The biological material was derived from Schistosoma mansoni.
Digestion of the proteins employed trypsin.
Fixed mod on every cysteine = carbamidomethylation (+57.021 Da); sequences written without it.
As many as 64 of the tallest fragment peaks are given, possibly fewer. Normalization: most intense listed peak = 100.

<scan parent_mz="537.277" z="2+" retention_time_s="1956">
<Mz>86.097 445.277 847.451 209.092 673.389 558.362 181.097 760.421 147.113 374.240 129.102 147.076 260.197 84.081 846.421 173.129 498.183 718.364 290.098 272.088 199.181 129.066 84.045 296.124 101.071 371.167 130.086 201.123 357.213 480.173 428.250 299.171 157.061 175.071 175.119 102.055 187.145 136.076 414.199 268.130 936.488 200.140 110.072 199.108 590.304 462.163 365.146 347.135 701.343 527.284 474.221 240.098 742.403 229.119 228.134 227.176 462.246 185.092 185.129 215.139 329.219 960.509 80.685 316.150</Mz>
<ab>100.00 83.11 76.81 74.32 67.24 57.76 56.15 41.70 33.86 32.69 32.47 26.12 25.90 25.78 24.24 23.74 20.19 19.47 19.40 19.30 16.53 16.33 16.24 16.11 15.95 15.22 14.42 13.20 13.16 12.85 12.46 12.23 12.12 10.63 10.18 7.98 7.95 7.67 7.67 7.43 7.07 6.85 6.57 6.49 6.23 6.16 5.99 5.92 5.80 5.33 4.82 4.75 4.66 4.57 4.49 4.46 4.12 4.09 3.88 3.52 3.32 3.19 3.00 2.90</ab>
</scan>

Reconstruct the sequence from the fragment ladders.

Neutral precursor mass: 1072.539 Da, from m/z 537.277 at charge 2+.

y ladder from the C-terminus, baseline water + proton = 19.018:
y1 147.113: +128.095 = K
y2 260.197: +113.084 = L/I
y3 374.240: +114.043 = N
y4 445.277: +71.037 = A
y5 558.362: +113.085 = L/I
y6 673.389: +115.027 = D
y7 760.421: +87.032 = S
y8 847.451: +87.030 = S
The gap from the last y ion to the whole peptide (MH+) is 226.10, which corresponds to a gap that fits E + P (order open)

Putting the steps together: {226.10}SSDLANLK. This is not a full sequence. Leu and Ile weigh the same, so both are written L.

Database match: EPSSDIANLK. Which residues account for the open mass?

The gap of 226.10 is EP, calculated 226.095.
Its calculated mass is 1072.540 Da, and the precursor gives 1072.539.

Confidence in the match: 99%
Peak labels:
84.05 immonium E-H2O
84.08 immonium K-NH3
86.10 immonium L/I
102.06 a1
129.10 y1-H2O
130.09 y1-NH3
147.08 int SS-CO
147.11 y1
157.06 int SS-H2O
175.07 int SS
185.09 int PS
185.13 int IA
199.11 a2
200.14 int NL-CO
201.12 int DI-CO
209.09 b2-H2O
228.13 int NL
229.12 int DI
260.20 y2
272.09 int SSD-H2O
290.10 int SSD
296.12 b3-H2O
299.17 int IAN
316.15 int SDI
357.21 y3-NH3
374.24 y3
414.20 int DIAN
428.25 y4-NH3
445.28 y4
498.18 b5-H2O
558.36 y5
673.39 y6
742.40 y7-H2O
760.42 y7
847.45 y8